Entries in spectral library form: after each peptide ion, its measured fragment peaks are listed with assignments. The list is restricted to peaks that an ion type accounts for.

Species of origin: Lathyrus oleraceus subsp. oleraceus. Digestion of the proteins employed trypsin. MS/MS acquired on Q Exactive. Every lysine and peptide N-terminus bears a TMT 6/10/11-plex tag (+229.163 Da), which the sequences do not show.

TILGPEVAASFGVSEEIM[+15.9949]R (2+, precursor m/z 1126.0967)
112.088 : 6 "immonium R-NH3" | 120.081 : 21 "immonium F" | 158.092 : 6 "y1-NH3" | 175.119 : 18 "y1" |
230.170 : 62 "tag ion" | 284.124 : 6 "internal-GPE" | 303.223 : 28 "a1" | 326.171 : 6 "internal-PEV" |
331.218 : 100 "b1" | 346.124 : 7 "internal-SEE" | 371.239 : 11 "y3-CH4SO" | 416.307 : 36 "a2" |
426.292 : 10 "b2-H2O" | 444.302 : 83 "b2" | 500.282 : 11 "y4-CH4SO" | 529.391 : 13 "a3" |
557.386 : 51 "b3" | 614.407 : 32 "b4" | 812.507 : 10 "a6" | 840.503 : 27 "b6" |
872.449 : 6 "y8-CH4SO" | 911.575 : 8 "a7" | 939.574 : 29 "b7" | 1010.613 : 18 "b8" |
1106.549 : 8 "y10-CH4SO" | 1177.584 : 14 "y11-CH4SO" | 1248.624 : 18 "y12-CH4SO" | 1347.697 : 7 "y13-CH4SO" |
1630.812 : 45 "y16-CH4SO" | 1743.898 : 15 "y17-CH4SO" | 1856.982 : 7 "y18-CH4SO"
Posterior probability: 99%

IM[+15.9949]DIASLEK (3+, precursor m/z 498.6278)
230.170 : 58 "tag ion" | 315.260 : 24 "a1" | 343.254 : 38 "b1" | 376.275 : 75 "y1" |
426.291 : 10 "b2-CH4SO" | 487.308 : 12 "y2-H2O" | 490.290 : 36 "b2" | 505.319 : 76 "y2" |
541.319 : 100 "b3-CH4SO" | 605.317 : 98 "b3" | 618.402 : 13 "y3" | 654.403 : 8 "b4-CH4SO" |
690.405 : 16 "a4" | 705.437 : 19 "y4" | 718.402 : 15 "b4" | 725.439 : 12 "b5-CH4SO" |
776.472 : 6 "y5" | 789.437 : 9 "b5" | 858.457 : 5 "b6-H2O"
Posterior probability: 99%

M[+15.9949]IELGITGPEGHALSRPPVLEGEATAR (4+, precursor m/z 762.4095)
110.072 : 44 "immonium H" | 155.081 : 9 "internal-GP" | 158.092 : 7 "y1-NH3" | 167.092 : 10 "internal-GH-CO" |
175.119 : 31 "y1" | 195.088 : 14 "internal-GH" | 209.103 : 11 "internal-HA" | 230.170 : 25 "tag ion" |
266.124 : 10 "internal-GHA" | 284.124 : 9 "internal-GPE" | 377.205 : 14 "b1" | 418.241 : 18 "y4" |
426.291 : 8 "b2-CH4SO" | 428.262 : 6 "internal-ALSR" | 490.289 : 13 "b2" | 555.334 : 47 "b3-CH4SO" |
604.305 : 29 "y6" | 619.332 : 40 "b3" | 668.418 : 26 "b4-CH4SO" | 725.439 : 91 "b5-CH4SO" |
732.416 : 15 "b4" | 733.349 : 9 "y7" | 789.437 : 65 "b5" | 838.524 : 20 "b6-CH4SO" |
846.433 : 15 "y8" | 902.523 : 11 "b6" | 939.568 : 10 "b7-CH4SO" | 996.599 : 7 "b8-CH4SO" |
1042.551 : 12 "y10" | 1139.606 : 85 "y11" | 1365.717 : 7 "y13-NH3" | 1382.736 : 17 "y13" |
1495.823 : 43 "y14" | 1566.859 : 100 "y15" | 1703.916 : 47 "y16" | 1760.941 : 69 "y17" |
1871.974 : 16 "y18-H2O" | 1889.984 : 25 "y18" | 1987.035 : 43 "y19" | 2044.056 : 52 "y20" |
2127.089 : 7 "y21-H2O" | 2145.104 : 36 "y21" | 2315.211 : 10 "y23"
Posterior probability: 99%

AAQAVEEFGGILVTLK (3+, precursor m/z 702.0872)
120.081 : 42 "immonium F" | 143.118 : 5 "internal-AV-CO" | 171.113 : 3 "internal-AV" | 185.165 : 8 "internal-LV-CO" |
201.123 : 4 "internal-VT" | 205.097 : 7 "internal-FG" | 213.159 : 5 "internal-LV" | 228.134 : 4 "internal-GGI" |
229.118 : 4 "internal-VE" | 230.170 : 31 "tag ion" | 241.082 : 5 "internal-EE-H2O" | 259.092 : 15 "internal-EE" |
262.118 : 8 "internal-FGG" | 273.212 : 4 "a1" | 296.197 : 3 "internal-LVT-H2O" | 301.207 : 9 "b1" |
314.207 : 3 "internal-LVT" | 344.248 : 3 "a2" | 372.244 : 12 "b2" | 376.275 : 73 "y1" |
472.307 : 5 "a3" | 489.360 : 40 "y2" | 500.303 : 47 "b3" | 543.345 : 9 "a4" |
571.340 : 100 "b4" | 572.395 : 3 "y3-H2O" | 590.407 : 74 "y3" | 642.412 : 12 "a5" |
670.408 : 94 "b5" | 671.464 : 2 "y4-H2O" | 689.475 : 46 "y4" | 771.453 : 5 "a6" |
799.451 : 73 "b6" | 802.559 : 28 "y5" | 900.499 : 8 "a7" | 910.478 : 5 "b7-H2O" |
928.493 : 90 "b7" | 1029.685 : 3 "y8" | 1047.570 : 5 "a8" | 1075.562 : 17 "b8" |
1132.586 : 18 "b9" | 1161.612 : 3 "a10" | 1171.594 : 4 "b10-H2O" | 1189.606 : 54 "b10" |
1302.690 : 2 "b11"
Posterior probability: 99%

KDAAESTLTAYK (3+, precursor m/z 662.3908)
136.076 : 7 "immonium Y" | 230.170 : 100 "tag ion" | 376.275 : 36 "y1" | 422.768 : 5 "b4++" |
487.290 : 21 "b5++" | 530.805 : 14 "b6++" | 539.339 : 14 "y2" | 572.325 : 8 "b7-H2O++" |
581.331 : 8 "b7++" | 610.376 : 12 "y3" | 679.390 : 6 "b9-H2O++" | 702.456 : 38 "b2" |
711.425 : 14 "y4" | 1042.591 : 11 "b6-H2O"
Posterior probability: 99%

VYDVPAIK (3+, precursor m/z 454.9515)
136.076 : 2 "immonium Y" | 141.102 : 11 "internal-PA-CO" | 169.097 : 10 "internal-PA" | 230.170 : 31 "tag ion" |
301.244 : 10 "a1" | 329.239 : 15 "b1" | 359.249 : 1 "y1-NH3" | 376.276 : 36 "y1" |
464.307 : 2 "a2" | 489.360 : 29 "y2" | 492.302 : 12 "b2" | 560.397 : 27 "y3" |
607.329 : 100 "b3" | 657.449 : 9 "y4" | 678.402 : 3 "a4" | 706.397 : 13 "b4" |
803.450 : 1 "b5"
Posterior probability: 99%